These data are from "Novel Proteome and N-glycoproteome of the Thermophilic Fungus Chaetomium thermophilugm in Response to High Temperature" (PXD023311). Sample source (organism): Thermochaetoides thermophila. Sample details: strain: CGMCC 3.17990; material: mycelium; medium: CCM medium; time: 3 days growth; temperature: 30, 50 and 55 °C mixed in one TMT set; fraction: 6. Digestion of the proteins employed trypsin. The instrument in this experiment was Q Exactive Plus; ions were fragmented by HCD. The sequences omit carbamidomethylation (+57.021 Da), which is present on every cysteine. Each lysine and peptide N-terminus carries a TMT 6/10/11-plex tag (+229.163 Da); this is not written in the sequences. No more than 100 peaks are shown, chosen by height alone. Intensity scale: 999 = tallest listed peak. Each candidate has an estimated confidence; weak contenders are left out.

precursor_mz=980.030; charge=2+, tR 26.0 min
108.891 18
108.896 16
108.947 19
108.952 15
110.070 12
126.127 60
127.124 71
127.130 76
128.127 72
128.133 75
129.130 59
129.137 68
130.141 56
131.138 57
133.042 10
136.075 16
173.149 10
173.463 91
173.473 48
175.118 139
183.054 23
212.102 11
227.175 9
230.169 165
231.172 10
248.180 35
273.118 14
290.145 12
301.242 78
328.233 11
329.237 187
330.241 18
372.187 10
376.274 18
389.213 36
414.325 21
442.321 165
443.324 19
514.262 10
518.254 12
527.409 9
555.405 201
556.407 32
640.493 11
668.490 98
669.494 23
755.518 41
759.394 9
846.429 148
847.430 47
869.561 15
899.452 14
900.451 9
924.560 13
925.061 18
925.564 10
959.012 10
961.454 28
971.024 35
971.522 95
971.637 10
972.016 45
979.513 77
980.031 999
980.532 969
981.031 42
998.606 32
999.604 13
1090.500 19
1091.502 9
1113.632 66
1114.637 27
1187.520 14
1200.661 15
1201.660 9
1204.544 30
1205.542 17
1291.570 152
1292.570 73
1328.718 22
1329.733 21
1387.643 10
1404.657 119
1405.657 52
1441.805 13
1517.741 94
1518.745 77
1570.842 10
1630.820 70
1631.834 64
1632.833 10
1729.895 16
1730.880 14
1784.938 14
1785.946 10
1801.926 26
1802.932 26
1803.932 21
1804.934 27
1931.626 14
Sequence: VILLSNEN[Deamidated]SQIEVDR [99%]
Chemical formula: C81[13C]4H144N21[15N]O30
Monoisotopic mass: 1958.0523 Da
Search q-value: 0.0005
Source protein: E3 ubiquitin ligase complex SCF subunit (CTHT_0027110, G0S6W5)
Position in protein: 9-23
Species: Chaetomium thermophilum
Measured neutral mass: 1958.045 Da
Order not fixed by the main ion series: none
Matched peaks: 126.127 reporter ion | 127.124 reporter ion | 127.130 reporter ion | 128.127 reporter ion | 128.133 reporter ion | 129.130 reporter ion | 129.137 reporter ion | 130.141 reporter ion | 131.138 reporter ion | 175.118 y1 | 227.175 internal-IL | 230.169 cleaved tag | 231.172 cleaved tag M+1 | 273.118 y2-NH3 | 290.145 y2 | 301.242 a1 | 329.237 b1 | 330.241 b1 M+1 | 372.187 y3-NH3 | 389.213 y3 | 414.325 a2 | 442.321 b2 | 443.324 b2 M+1 | 518.254 y4 | 527.409 a3 | 555.405 b3 | 556.407 b3 M+1 | 640.493 a4 | 668.490 b4 | 669.494 b4 M+1 | 755.518 b5 | 759.394 y6 | 846.429 y7 | 847.430 y7 M+1 | 869.561 b6 | 961.454 y8 | 971.024 prec-H2O²⁺ | 971.522 prec-NH3²⁺ | 972.016 prec-NH3²⁺ M+1 | 980.031 prec²⁺ | 980.532 prec²⁺ M+1 | 981.031 prec²⁺ M+2 | 998.606 b7 | 999.604 b7 M+1 | 1090.500 y9 | 1091.502 y9 M+1 | 1113.632 b8 | 1114.637 b8 M+1 | 1187.520 y10-NH3 | 1200.661 b9 | 1201.660 b9 M+1 | 1204.544 y10 | 1205.542 y10 M+1 | 1291.570 y11 | 1292.570 y11 M+1 | 1328.718 b10 | 1404.657 y12 | 1405.657 y12 M+1 | 1441.805 b11 | 1517.741 y13 | 1518.745 y13 M+1 | 1570.842 b12 | 1630.820 y14 | 1631.834 y14 M+1 | 1632.833 y14 M+2 | 1784.938 b14 | 1785.946 b14 M+1